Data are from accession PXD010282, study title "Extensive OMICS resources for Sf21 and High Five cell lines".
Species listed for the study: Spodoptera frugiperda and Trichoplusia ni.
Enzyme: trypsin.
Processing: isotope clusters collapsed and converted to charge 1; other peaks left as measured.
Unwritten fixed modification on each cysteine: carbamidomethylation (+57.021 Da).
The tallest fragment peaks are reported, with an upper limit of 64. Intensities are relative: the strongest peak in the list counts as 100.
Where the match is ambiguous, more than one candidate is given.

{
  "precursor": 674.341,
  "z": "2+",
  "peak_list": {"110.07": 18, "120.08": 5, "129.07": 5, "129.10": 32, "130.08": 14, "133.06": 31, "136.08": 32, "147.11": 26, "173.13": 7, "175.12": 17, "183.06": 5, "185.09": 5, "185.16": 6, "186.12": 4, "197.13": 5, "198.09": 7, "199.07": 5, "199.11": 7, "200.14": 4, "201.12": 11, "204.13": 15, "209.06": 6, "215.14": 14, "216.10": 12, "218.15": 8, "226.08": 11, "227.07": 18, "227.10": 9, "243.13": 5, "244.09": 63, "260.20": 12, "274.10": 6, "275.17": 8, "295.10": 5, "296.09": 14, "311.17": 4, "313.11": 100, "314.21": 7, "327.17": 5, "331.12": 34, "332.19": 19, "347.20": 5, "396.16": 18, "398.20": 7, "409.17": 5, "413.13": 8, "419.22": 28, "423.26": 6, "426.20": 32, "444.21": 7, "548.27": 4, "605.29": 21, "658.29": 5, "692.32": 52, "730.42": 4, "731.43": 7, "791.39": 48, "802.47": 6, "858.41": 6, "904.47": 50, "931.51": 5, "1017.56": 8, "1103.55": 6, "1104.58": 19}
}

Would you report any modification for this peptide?
Nope.

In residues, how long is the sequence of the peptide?
14 residues in total.

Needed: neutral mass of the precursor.
1346.667 Da, found by subtracting 1.00728 from the m/z and multiplying the difference by 2.

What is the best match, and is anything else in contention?
DQSIIVSGESGAGK
Confidence in the match: very strong
Lower-ranked matches: -

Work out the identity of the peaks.
147.11 y1; 204.13 y2; 275.17 y3; 332.19 y4; 419.22 y5; 548.27 y6; 605.29 y7; 692.32 y8; 791.39 y9; 904.47 y10; 1017.56 y11; 1104.58 y12; 244.09 b2; 331.12 b3; 444.21 b4; 129.10 y1-H2O; 130.08 y1-NH3; 186.12 y2-H2O; 226.08 b2-H2O; 227.07 b2-NH3; 313.11 b3-H2O; 426.20 b4-H2O; 216.10 a2; 129.07 internal-GA; 173.13 internal-SI-CO; 201.12 internal-SI; 274.10 internal-SGE; 314.21 internal-SII